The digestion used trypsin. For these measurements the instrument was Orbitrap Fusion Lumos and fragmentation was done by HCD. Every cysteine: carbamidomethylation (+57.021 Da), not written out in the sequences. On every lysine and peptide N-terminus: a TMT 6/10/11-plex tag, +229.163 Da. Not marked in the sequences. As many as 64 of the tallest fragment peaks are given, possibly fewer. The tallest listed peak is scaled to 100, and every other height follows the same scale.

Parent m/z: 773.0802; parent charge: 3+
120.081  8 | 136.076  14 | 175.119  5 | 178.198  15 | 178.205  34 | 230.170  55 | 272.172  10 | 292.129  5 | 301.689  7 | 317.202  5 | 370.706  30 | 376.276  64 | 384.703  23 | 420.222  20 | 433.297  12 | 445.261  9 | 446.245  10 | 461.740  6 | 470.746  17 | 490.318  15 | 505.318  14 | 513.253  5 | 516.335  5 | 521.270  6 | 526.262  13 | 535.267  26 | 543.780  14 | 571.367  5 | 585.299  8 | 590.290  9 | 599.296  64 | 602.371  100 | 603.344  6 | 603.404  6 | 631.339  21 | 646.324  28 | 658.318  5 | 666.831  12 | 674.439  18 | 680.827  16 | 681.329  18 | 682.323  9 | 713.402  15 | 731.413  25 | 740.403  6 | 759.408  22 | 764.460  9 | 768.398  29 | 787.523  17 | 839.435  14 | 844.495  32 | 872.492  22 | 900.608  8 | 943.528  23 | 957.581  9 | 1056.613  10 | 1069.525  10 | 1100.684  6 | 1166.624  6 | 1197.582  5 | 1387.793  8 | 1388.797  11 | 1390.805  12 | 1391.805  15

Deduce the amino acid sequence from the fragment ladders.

The precursor at m/z 773.0802, charge 3+, has a neutral mass of 2316.219 Da.

The y series goes from the C-terminus, and its starting value is water plus a proton (19.018):
y1 376.276: +357.258 = K(+229.16)
y2 505.318: +129.042 = E
y3 602.371: +97.053 = P
y4 731.413: +129.042 = E
y5 844.495: +113.082 = L/I
y6 957.581: +113.086 = L/I
Difference between MH+ and the last y ion: 1359.65 = residues not identified by this step

b series | from N-terminus | start H+ (1.007):
b2 445.261: +444.254 = a gap that fits N + T, or Q + S, after taking off the terminal +229.16 (order open)
b3 631.339: +186.078 = W
b4 768.398: +137.059 = H
b5 839.435: +71.037 = A
b7 1069.525: +230.090 = a gap that fits E + T, or M + V (order open)
b8 1197.582: +128.057 = Q

b 1197.582 plus y 957.581 differs from the neutral mass plus two protons by 163.07 = Y

Putting the steps together: [444.254 Da]WHA[230.090 Da]QYLLEPEK. This is not a full sequence. Each L may be isoleucine.

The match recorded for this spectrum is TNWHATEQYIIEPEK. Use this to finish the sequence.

444.254 = (tmt)-TN (calculated 444.254)
230.090 = TE (calculated 230.090)
Its calculated mass is 2316.216 Da, and the precursor gives 2316.219.

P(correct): 99%
Matched peaks: 136.076 (imm. Y) | 230.170 (tag ion) | 292.129 (int. QY) | 301.689 (y3++) | 376.276 (y1+) | 384.703 (b4++) | 420.222 (b5++) | 445.261 (b2+) | 461.740 (b6-H2O++) | 470.746 (b6++) | 505.318 (y2+) | 526.262 (b7-H2O++) | 535.267 (b7++) | 590.290 (b8-H2O++) | 599.296 (b8++) | 602.371 (y3+) | 603.344 (a3+) | 631.339 (b3+) | 680.827 (b9++) | 681.329 (b9++ iso1) | 713.402 (y4-H2O+) | 731.413 (y4+) | 740.403 (a4+) | 768.398 (b4+) | 839.435 (b5+) | 844.495 (y5+) | 957.581 (y6+) | 1069.525 (b7+) | 1197.582 (b8+)